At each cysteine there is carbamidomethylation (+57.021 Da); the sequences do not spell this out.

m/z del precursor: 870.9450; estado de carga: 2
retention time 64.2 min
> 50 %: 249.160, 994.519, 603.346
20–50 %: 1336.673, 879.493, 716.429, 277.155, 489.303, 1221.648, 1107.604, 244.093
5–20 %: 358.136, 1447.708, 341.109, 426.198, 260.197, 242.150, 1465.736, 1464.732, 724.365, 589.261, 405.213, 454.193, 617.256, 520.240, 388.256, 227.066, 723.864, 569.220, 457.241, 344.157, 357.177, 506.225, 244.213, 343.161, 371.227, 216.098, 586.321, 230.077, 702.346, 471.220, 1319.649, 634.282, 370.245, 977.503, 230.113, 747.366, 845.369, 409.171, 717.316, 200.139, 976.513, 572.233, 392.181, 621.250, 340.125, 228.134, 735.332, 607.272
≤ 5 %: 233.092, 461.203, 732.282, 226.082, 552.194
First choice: YLQDNIDYINTQIK [0.99]
Modifications: none
Elemental formula: C78H121N19O26
Species: Entamoeba histolytica
Precursor neutral mass: 1739.875 Da
Identified fragments: 200.139 is int. NI-CO, 216.098 is int. NT, 228.134 is int. NI, 230.077 is int. DN, 230.113 is int. TQ, 242.150 is int. LQ, 244.093 is int. QD, 249.160 is a2, 260.197 is y2, 277.155 is b2, 343.161 is int. DNI, 344.157 is int. NTQ, 357.177 is int. LQD, 358.136 is int. QDN, 370.245 is y3-H2O, 371.227 is y3-NH3, 388.256 is y3, 392.181 is int. IDY, 405.213 is b3, 457.241 is int. INTQ, 471.220 is int. LQDN, 489.303 is y4, 506.225 is int. NIDY, 520.240 is b4, 586.321 is y5-NH3, 603.346 is y5, 617.256 is b5-NH3, 634.282 is b5, 716.429 is y6, 723.864 is y12-H2O++, 724.365 is y12-H2O++ iso1, 747.366 is b6, 845.369 is b7-NH3, 879.493 is y7, 976.513 is y8-H2O, 994.519 is y8, 1107.604 is y9, 1221.648 is y10, 1319.649 is y11-NH3, 1336.673 is y11, 1447.708 is y12-NH3, 1464.732 is y12, 1465.736 is y12 iso1

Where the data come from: The sample comes from Entamoeba histolytica HM-1:IMSS. The digest was prepared with trypsin. The data come from Orbitrap Fusion Lumos.